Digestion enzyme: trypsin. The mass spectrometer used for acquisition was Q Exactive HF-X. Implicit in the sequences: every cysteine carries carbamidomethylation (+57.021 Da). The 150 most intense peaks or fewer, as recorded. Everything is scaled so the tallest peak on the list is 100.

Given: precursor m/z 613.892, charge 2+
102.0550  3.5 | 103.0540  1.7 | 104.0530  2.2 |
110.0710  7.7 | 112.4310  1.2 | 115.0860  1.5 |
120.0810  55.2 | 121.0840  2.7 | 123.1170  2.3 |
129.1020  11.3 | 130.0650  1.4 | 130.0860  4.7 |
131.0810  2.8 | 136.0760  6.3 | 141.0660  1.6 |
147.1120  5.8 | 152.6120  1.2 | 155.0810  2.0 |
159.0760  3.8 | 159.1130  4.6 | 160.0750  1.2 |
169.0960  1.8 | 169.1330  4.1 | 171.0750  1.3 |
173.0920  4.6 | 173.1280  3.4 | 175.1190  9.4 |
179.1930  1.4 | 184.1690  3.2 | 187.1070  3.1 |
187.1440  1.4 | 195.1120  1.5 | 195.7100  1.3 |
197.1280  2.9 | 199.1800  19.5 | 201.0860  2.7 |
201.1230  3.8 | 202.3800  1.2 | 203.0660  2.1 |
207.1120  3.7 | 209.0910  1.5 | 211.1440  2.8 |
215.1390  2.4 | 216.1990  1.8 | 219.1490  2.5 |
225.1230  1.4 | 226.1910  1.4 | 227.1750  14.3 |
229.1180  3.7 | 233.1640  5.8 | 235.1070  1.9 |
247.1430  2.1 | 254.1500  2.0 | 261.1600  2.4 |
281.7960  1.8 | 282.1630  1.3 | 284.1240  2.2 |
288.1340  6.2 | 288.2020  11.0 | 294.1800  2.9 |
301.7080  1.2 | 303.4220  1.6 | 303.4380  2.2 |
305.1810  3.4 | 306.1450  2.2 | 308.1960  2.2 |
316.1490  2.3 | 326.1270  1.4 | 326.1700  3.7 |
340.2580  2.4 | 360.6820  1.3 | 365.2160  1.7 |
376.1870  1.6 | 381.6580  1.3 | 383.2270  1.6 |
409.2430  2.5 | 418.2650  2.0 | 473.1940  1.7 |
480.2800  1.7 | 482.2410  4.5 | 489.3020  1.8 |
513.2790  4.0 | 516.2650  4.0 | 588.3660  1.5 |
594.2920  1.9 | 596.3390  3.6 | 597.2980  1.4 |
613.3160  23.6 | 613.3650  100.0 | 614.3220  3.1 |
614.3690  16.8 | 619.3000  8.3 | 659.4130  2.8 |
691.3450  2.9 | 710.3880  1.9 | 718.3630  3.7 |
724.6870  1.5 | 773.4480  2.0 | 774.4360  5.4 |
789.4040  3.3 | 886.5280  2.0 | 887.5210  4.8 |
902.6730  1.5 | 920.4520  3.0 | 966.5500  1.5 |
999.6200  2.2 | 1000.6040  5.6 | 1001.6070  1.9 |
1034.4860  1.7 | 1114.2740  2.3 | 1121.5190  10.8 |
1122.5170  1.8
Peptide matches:
  LILLN[+0.9840]AVALSAK: firm, 98%
Modified residues: deamidation on N5
Molecular formula: C57H103N13O16
Explained intensity: 17%
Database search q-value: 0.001
Explained peaks:
a2	199.18
b2	227.18
y1-H2O	129.10
y1	147.11
y10	1000.60
y8	774.44
y9	887.52
y1-NH3	130.09
y2-NH3	201.12
y3	305.18
y7	659.41
b3	340.26
y4	418.27
y10 iso1	1001.61
y5	489.30
y6	588.37